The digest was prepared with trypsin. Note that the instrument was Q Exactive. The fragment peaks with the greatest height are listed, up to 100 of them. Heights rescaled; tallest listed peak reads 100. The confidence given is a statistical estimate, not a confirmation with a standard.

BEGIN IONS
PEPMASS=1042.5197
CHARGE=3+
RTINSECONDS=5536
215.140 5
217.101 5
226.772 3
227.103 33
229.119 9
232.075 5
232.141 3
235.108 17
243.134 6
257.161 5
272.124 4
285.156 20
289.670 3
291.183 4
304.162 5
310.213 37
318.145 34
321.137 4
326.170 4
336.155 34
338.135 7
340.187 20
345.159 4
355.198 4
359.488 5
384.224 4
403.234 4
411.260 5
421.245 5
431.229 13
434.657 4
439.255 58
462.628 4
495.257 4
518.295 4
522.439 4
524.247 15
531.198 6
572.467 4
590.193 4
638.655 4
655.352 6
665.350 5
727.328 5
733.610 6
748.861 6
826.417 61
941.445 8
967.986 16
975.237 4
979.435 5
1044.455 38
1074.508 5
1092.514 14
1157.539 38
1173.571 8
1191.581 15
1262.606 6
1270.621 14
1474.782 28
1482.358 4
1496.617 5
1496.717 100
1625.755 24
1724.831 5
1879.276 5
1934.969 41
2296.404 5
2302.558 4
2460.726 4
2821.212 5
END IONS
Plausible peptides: {"YATICQQNGLVPIVEPEILCDGNHTLER": "99%"}
Chemical formula: C135H217N37O44S2
Calculated monoisotopic mass: 3124.5322 Da
Share of listed intensity explained: 80%
Backbone bonds with an ion: 16 of 27
Fragment annotation: 215.14 -> internal TI, 217.10 -> internal IC, 227.10 -> internal EP, 229.12 -> internal VE, 232.08 -> internal CQ, 235.11 -> b2+, 243.13 -> internal EI, 285.16 -> internal NGL, 304.16 -> y2+, 310.21 -> internal LVP, 318.15 -> b3-H2O+, 326.17 -> internal VEP, 336.16 -> b3+, 340.19 -> internal PEI, 345.16 -> internal ICQ, 384.22 -> internal NGLV, 431.23 -> b4-H2O+, 439.26 -> internal PIVE, 518.30 -> y4+, 655.35 -> y5+, 665.35 -> internal PIVEPE, 748.86 -> y13++, 826.42 -> y7+, 941.45 -> y8+, 967.99 -> y17++, 979.44 -> b9+, 1044.46 -> y9+, 1074.51 -> b10-H2O+, 1092.51 -> b10+, 1157.54 -> y10+, 1173.57 -> b11-H2O+, 1191.58 -> b11+, 1270.62 -> y11+, 1496.72 -> y13+, 1625.76 -> y14+, 1724.83 -> y15+, 1934.97 -> y17+